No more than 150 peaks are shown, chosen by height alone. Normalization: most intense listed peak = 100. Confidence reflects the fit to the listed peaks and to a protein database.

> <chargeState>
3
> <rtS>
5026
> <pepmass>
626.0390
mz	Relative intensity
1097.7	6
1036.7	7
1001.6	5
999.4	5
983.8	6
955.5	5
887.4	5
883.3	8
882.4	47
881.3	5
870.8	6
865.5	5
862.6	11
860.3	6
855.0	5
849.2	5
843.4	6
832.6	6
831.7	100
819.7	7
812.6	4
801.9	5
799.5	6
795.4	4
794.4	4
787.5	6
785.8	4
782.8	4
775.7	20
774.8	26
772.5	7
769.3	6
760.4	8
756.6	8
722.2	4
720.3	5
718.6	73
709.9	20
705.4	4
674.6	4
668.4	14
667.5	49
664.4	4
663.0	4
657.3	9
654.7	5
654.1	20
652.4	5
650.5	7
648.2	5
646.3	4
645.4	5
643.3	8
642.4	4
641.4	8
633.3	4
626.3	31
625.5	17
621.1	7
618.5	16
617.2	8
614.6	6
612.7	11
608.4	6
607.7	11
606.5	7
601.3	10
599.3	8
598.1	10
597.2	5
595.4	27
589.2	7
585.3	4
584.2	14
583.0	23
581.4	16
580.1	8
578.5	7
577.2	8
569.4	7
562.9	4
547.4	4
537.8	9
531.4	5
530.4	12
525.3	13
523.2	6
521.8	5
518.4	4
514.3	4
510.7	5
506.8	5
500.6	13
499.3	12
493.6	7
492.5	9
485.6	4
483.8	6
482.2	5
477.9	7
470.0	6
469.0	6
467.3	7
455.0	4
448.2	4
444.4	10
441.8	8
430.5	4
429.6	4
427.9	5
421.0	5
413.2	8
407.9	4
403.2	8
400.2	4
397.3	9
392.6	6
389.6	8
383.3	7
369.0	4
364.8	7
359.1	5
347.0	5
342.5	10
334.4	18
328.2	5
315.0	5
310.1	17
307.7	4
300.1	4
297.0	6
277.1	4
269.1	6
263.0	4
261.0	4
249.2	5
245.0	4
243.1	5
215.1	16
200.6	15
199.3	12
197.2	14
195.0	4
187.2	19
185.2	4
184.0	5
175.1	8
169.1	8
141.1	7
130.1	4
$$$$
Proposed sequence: ITLIEAADRILPAVPQR [near certain, 99%]
Chemical formula: C84H146N24O24
Monoisotopic mass: 1875.0942 Da
Cleavages seen: 12 of 16
Ions assigned: 175.1 [y1], 400.2 [y3], 499.3 [y4], 667.5 [y6], 334.4 [y6++], 525.3 [y9++], 583.0 [y10++], 618.5 [y11++], 718.6 [y13++], 831.7 [y15++], 882.4 [y16++], 215.1 [b2], 328.2 [b3], 641.4 [b6], 492.5 [b9++], 197.2 [b2-H2O], 310.1 [b3-H2O], 187.2 [a2], 654.1 [y12++ or b12++], 642.4 [b6 M+1], 668.4 [y6 M+1]

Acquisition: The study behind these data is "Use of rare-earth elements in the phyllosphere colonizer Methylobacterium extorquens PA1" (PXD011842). Biological source: Methylorubrum extorquens PA1. Conditions of this sample: strain: PA1; material: bacterial cells; setting: in planta (Arabidopsis thaliana phyllosphere). Protease for the digest: trypsin. Recorded with HCD fragmentation (instrument: Orbitrap Fusion). Fragment m/z values are accurate only to about 0.5.